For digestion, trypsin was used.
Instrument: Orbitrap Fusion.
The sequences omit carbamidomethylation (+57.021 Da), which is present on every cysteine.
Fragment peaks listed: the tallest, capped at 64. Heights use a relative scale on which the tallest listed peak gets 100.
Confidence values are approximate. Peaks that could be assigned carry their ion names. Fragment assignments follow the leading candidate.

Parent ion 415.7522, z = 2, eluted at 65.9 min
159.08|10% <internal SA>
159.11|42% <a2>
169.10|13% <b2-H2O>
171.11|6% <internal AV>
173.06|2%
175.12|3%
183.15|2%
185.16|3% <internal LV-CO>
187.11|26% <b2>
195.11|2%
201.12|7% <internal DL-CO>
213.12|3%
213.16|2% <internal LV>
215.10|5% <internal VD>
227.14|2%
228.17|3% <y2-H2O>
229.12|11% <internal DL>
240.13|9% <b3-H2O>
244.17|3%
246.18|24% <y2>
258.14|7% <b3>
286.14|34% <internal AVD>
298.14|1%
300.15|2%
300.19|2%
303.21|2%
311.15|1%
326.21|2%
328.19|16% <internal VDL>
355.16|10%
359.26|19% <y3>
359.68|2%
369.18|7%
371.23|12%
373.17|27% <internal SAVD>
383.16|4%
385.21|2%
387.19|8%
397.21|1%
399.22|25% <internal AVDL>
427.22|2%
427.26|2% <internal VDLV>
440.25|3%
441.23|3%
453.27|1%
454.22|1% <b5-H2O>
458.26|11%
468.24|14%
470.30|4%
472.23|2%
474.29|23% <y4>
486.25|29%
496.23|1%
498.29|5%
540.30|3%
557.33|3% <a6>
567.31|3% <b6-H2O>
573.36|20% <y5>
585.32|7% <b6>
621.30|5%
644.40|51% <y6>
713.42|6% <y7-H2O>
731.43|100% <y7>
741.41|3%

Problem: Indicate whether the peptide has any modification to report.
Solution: No, there is none to report.

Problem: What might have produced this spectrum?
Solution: VSAVDLVK - 99%

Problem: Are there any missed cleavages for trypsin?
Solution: Missed cleavages: none.

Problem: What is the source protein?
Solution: Alanine--tRNA ligase (alaS, Q5LRU1, Ruegeria pomeroyi), residues 842 to 849.

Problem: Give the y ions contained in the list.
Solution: y2, y3, y4, y5, y6 and y7.